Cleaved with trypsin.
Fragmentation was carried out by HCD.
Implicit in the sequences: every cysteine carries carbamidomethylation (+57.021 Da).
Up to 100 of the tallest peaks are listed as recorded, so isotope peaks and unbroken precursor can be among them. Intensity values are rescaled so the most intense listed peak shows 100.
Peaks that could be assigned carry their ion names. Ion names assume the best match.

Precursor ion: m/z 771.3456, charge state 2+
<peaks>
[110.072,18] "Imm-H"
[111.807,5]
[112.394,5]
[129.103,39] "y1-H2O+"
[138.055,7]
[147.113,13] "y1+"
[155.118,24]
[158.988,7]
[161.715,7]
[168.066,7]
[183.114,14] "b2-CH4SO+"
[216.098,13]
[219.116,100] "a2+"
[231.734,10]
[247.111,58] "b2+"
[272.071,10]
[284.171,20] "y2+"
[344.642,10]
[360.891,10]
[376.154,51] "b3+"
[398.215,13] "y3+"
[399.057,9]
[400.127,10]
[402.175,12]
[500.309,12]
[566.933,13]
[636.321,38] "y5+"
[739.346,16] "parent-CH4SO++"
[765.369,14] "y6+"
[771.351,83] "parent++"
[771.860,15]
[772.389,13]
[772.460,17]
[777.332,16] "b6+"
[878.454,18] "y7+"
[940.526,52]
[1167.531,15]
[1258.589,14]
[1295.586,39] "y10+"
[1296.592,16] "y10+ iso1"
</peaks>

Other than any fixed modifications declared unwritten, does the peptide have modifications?
Yes, the following: oxidation on M1.

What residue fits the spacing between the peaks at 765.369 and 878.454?
Difference 113.085, in line with leucine or isoleucine (L/I) (residue mass 113.084).

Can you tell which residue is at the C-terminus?
K = lysine.

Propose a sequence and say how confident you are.
M[Oxidation]VECQLETHNHK, 0.99

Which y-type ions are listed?
y1, y2, y3, y5, y6, y7 and y10.

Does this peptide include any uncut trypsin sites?
Zero missed sites.

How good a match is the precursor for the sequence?
Calculated m/z 771.3454 implies an error of +0.3 ppm.

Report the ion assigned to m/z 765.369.
m/z 765.369 is y6+: the last 6 residues (ETHNHK), charge 1+.